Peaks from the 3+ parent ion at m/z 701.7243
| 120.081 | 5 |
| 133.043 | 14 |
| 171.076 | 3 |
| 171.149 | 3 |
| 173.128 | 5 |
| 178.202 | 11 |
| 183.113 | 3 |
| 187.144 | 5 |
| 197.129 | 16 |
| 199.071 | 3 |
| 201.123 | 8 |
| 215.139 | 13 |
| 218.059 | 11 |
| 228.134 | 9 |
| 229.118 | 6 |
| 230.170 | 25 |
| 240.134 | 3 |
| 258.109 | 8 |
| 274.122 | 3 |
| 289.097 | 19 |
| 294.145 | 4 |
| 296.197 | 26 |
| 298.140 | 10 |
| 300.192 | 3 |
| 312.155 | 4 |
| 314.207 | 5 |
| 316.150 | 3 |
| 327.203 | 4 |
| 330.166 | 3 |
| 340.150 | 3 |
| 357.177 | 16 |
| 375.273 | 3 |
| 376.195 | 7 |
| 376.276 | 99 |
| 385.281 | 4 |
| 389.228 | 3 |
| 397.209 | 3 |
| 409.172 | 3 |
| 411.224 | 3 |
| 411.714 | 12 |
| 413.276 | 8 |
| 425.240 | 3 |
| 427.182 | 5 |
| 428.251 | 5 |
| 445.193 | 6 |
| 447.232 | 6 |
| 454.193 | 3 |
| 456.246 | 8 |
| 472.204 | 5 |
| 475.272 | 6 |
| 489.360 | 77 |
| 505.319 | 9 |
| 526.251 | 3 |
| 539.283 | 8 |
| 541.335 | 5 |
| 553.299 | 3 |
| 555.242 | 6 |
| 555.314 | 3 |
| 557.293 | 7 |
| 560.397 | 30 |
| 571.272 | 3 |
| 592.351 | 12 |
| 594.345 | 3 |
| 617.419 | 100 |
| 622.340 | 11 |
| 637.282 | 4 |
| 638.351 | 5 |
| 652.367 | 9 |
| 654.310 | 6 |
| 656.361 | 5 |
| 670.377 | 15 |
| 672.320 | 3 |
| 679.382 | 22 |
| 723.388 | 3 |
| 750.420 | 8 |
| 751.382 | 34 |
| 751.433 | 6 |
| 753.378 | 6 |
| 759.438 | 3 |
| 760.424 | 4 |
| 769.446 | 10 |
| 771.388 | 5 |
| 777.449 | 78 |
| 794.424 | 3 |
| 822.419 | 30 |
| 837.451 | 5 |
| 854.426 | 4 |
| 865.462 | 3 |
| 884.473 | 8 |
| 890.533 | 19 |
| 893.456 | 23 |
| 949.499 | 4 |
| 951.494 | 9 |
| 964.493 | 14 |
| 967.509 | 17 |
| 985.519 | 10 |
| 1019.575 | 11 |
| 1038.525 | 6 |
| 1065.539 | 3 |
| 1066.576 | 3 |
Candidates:
#1 ITVVQEVDTVEIC(cam)GALK(tmt) (firm, 99%)
Modified residues: carbamidomethylation on C13 and a TMT 6/10/11-plex tag on K17
Calculated monoisotopic mass: 2102.1496 Da
Matched intensity: 67%
Bond coverage: 15 of 16
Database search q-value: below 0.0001
Observed mass: 2102.151 Da
Residues the ladder does not order: I1-T2
Interpreted peaks:
133.043	Imm-C(cam)
173.128	TV-CO internal
183.113	TV-H2O internal
187.144	a2
197.129	b2-H2O
201.123	TV internal
215.139	b2
218.059	C(cam)G internal
228.134	VQ internal
229.118	EV internal
230.170	tag ion
258.109	QE internal
274.122	IC(cam) internal
289.097	C(cam)GA internal
296.197	b3-H2O
298.140	VDT-H2O internal
300.192	TVV internal
312.155	TVE-H2O internal
314.207	b3
316.150	VDT internal
327.203	VVQ internal
330.166	TVE internal
357.177	VQE internal
376.276	y1
385.281	a4
389.228	y5++
413.276	b4
428.251	TVVQ internal
445.193	EVDT internal
456.246	VVQE internal
472.204	QEVD internal
489.360	y2
541.335	b5
560.397	y3
617.419	y4
652.367	b6-H2O
670.377	b6
751.433	b7-H2O
760.424	y5-NH3
769.446	b7
777.449	y5
884.473	b8
890.533	y6
967.509	b9-H2O
985.519	b9
1019.575	y7
1066.576	b10-H2O

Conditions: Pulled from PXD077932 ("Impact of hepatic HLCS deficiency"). Organism of origin: Mus musculus. Conditions of this sample: run type: fraction series; material: liver; genotype: Hlcs floxed; time: 24 h fasted; tmt mix: eGFP-injected control and iCre-injected Hlcs liver knockout; fraction: 16. Digestion was done with trypsin. Spectra were recorded on Orbitrap Fusion Lumos using HCD fragmentation.